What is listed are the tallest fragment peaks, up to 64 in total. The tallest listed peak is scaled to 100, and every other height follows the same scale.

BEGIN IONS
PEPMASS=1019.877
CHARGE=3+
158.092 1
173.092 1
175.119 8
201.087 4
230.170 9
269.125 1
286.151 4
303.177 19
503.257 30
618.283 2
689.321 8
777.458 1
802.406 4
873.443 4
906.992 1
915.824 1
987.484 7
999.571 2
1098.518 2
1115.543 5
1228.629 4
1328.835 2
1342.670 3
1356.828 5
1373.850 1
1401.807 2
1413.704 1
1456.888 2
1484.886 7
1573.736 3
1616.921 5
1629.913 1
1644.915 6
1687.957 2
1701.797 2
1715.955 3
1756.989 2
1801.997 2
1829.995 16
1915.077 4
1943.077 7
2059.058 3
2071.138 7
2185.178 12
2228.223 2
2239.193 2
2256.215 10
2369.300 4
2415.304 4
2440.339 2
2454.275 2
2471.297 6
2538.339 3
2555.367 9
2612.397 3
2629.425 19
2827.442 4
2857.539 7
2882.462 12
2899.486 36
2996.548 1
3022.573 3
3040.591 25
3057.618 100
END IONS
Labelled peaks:
175.119: y1 +R
303.177: y2 +Q
503.257: y4 +AE
618.283: y5 +D
689.321: y6 +A
802.406: y7 +I
873.443: y8 +A
987.484: y9 +N
1115.543: y10 +Q
1228.629: y11 +L
1342.670: y12 +N
1413.704: y13 +A
1573.736: y14 +C[Carbamidomethyl]
1701.797: y15 +Q
2059.058: y16 +K[TMT6plex]
2629.425: y19 +NVK[TMT6plex]
2857.539: y21 +ID
201.087: b2 +AE
999.571: b7
1356.828: b8 +K[TMT6plex]
1484.886: b9 +Q
1644.915: b10 +C[Carbamidomethyl]
1715.955: b11 +A
1829.995: b12 +N
1943.077: b13 +L
2071.138: b14 +Q
2185.178: b15 +N
2256.215: b16 +A
2369.300: b17 +I
2440.339: b18 +A
2555.367: b19 +D
158.092: y1-17
286.151: y2-17
1098.518: y10-17
2612.397: y19-17
906.992: b12-17^2+
2239.193: b16-17
2538.339: b19-17
173.092: a2
1328.835: a8
1456.888: a9
1616.921: a10
1687.957: a11
1801.997: a12
1915.077: a13
2228.223: a16
3057.618: precursor
230.170: tag ion
First choice: AEIDNVK[TMT6plex]K[TMT6plex]QC[Carbamidomethyl]ANLQNAIADAEQR (high, 99%)
PTMs: a TMT 6/10/11-plex tag on K7, a TMT 6/10/11-plex tag on K8 and carbamidomethylation on C10
Theoretical neutral mass: 3056.6079 Da
Bonds covered: 17 of 22
Protein match: Keratin, type II cytoskeletal 5 (KRT5, P13647)
Protein's organism: Homo sapiens
Measured neutral mass: 3056.609 Da
Order not shown by the fragments: A1-E2, I3-D4, N5-K7, A20-E21

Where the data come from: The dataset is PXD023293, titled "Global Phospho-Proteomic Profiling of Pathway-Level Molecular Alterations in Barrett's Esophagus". organism=Homo sapiens. Sample conditions: material: esophageal biopsy; multiplexed: Barrett's esophagus, paired adjacent normal and non-Barrett's control biopsies. Cleavage enzyme: trypsin. Data acquired on Q Exactive HF-X. Note that fragments of known charge are reported as if singly charged.